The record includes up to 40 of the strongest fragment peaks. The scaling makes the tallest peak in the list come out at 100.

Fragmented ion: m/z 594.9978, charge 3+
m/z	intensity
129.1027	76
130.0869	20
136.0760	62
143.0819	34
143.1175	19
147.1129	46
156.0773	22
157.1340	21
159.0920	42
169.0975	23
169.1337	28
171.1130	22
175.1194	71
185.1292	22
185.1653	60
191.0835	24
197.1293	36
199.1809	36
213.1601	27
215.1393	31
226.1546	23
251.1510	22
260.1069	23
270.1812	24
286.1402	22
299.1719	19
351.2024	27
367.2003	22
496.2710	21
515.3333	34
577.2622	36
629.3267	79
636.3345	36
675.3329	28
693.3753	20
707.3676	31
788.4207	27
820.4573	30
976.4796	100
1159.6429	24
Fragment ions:
y1-H2O 129.1027
y1-NH3 130.0869
b2 143.0819
y1 147.1129
y6 636.3345
y7 707.3676
y8 820.4573
y11 1159.6429
Putative IDs:
  AAANAPKPEILAAFEAAK [probable]
PTMs: none | Molecular formula: C81H131N21O24 | Calculated mass: 1781.9676 Da | Intensity explained: 22% | Bonds covered: 6 of 17 | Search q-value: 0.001 | Protein match: Class I SAM-dependent methyltransferase (SRIMR7_28775, A0ABY3Z7Q5)

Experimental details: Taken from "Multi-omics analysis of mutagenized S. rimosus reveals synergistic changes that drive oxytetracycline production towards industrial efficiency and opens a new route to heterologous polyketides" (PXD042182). Taxonomy: Streptomyces rimosus subsp. rimosus. Conditions of this sample: material: cells. The digestion used trypsin. These spectra were measured on Q Exactive HF. Charge deconvolution was applied to those fragments whose charge was readable.